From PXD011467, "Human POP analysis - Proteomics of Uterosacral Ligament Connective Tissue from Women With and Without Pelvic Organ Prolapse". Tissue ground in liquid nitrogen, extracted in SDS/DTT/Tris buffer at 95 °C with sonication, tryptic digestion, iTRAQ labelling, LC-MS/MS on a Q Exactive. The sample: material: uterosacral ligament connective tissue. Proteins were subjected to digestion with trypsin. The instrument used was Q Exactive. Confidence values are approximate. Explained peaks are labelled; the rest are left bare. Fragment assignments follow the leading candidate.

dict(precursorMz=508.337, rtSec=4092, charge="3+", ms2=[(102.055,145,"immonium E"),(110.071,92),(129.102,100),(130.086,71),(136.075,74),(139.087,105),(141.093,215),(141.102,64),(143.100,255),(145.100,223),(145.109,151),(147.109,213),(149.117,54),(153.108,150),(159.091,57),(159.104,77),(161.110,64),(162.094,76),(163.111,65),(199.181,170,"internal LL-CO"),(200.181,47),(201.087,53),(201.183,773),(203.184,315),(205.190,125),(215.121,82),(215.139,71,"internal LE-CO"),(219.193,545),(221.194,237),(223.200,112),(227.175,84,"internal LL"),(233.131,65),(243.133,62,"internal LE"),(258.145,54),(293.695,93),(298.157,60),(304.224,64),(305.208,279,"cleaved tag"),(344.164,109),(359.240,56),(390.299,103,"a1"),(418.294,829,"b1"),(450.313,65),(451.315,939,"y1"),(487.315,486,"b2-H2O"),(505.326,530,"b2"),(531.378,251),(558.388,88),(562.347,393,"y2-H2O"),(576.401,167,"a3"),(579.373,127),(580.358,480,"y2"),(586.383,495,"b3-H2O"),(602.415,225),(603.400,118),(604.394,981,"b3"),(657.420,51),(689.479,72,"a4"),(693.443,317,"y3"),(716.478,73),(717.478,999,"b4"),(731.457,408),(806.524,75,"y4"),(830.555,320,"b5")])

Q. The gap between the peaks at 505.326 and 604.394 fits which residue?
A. The observed gap, 99.068, agrees with the residue mass of valine (V), 99.068.

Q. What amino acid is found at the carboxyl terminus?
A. It is lysine (K).

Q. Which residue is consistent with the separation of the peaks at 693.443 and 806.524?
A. A difference of 113.081 is observed; it matches leucine or isoleucine (L/I), residue mass 113.084.

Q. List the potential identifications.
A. (itraq8)-LSVLLLEK(itraq8)
Posterior probability: 99%